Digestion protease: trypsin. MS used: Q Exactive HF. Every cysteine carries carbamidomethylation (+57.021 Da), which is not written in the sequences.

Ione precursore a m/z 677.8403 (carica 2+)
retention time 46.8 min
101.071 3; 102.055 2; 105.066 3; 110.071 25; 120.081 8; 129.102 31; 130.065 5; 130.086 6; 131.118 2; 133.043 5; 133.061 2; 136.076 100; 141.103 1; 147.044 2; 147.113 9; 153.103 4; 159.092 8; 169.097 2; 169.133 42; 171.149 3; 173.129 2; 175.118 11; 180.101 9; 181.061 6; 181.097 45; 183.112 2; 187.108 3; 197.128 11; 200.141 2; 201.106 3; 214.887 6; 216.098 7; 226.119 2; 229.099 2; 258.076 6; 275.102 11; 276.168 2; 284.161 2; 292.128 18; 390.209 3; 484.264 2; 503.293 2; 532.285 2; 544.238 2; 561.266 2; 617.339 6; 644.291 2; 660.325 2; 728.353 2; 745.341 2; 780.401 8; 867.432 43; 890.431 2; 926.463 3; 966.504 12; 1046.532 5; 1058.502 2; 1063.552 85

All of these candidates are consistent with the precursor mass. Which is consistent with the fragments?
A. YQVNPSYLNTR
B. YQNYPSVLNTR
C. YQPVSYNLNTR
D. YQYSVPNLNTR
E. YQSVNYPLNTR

Pick C, YQPVSYNLNTR. Ion matches (b and y): 7 for A, 7 for B, 11 for C, 8 for D and 7 for E.

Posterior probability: 99%
Peak labels: imm Q (101.071) | imm Y (136.076) | internal VS-H2O (169.097) | internal PV-CO (169.133) | y1 (175.118) | internal VS (187.108) | internal PV (197.128) | internal NT (216.098) | internal QP (226.119) | b2-NH3 (275.102) | y2 (276.168) | internal PVS (284.161) | b2 (292.128) | y3 (390.209) | y4 (503.293) | y9 2+ (532.285) | internal PVSYN (561.266) | y5 (617.339) | y6 (780.401) | y7 (867.432) | y8 (966.504) | y9-NH3 (1046.532) | y9 (1063.552)